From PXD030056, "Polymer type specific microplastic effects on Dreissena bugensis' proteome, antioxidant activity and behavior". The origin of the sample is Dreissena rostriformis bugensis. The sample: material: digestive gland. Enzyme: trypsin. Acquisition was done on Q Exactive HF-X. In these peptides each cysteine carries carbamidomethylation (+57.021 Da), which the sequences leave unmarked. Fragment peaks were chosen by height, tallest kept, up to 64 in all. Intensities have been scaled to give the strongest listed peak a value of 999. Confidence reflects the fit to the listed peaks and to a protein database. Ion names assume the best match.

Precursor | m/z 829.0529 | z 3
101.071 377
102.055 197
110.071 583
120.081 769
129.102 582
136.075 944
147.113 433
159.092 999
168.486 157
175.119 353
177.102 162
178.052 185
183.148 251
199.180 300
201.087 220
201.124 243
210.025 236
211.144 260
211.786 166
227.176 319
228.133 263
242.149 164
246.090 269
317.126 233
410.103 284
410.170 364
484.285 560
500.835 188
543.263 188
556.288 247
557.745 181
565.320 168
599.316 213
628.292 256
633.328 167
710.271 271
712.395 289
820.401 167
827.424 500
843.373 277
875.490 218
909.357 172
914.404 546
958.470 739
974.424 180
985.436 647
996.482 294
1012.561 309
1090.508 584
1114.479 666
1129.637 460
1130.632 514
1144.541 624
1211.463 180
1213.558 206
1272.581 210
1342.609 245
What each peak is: 101.071 is immonium Q; 102.055 is immonium E; 110.071 is immonium H; 120.081 is immonium F; 129.102 is y1-H2O; 147.113 is y1; 159.092 is immonium W; 201.087 is int AE; 201.124 is int SL; 228.133 is int VQ; 484.285 is y4; 556.288 is b5; 557.745 is b11++; 599.316 is y5; 628.292 is y10-NH3++; 712.395 is y6; 827.424 is y7; 843.373 is b8; 914.404 is b9; 958.470 is y8; 985.436 is b10; 1114.479 is b11; 1144.541 is y9; 1213.558 is b12; 1272.581 is y10
Shortlist:
#1 FSLHAGDDAAEVQWMDIDHSLK (secure, 99%)
PTMs: none; Chemical formula: C109H161N29O36S; Theoretical neutral mass: 2484.1380 Da; Precursor error: -0.4 ppm; Matched intensity: 55%; Backbone bonds with an ion: 13 of 21; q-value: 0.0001; Source protein: Nudix hydrolase domain-containing protein (DPMN_008342, A0A9D4MZ36); Position in protein: 242-263; Observed mass: 2484.137 Da